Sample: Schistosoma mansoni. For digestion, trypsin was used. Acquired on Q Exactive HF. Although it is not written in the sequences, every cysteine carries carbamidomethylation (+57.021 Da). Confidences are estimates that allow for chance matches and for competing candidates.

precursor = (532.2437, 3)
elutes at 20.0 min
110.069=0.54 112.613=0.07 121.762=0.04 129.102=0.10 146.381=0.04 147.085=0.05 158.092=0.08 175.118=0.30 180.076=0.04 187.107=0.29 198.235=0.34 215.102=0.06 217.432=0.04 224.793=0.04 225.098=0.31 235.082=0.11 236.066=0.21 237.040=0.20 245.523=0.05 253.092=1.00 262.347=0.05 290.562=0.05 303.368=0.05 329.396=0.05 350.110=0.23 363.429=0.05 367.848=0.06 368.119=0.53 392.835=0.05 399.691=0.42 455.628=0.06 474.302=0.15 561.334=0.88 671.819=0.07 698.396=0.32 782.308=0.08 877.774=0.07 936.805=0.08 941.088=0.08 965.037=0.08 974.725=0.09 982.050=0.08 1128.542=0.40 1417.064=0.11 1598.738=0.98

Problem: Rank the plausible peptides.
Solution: DHDVSGGGGDHSTVVR (prob. 99%)

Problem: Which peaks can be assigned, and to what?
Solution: imm(H) 110.069, y1-NH3 158.092, y1 175.118, int(VS) 187.107, int(DV) 215.102, a2 225.098, b2-H2O 235.082, b2 253.092, b3-H2O 350.110, b3 368.119, y4 474.302, y5 561.334, y14++ 671.819, y6 698.396, b9 782.308, y12 1128.542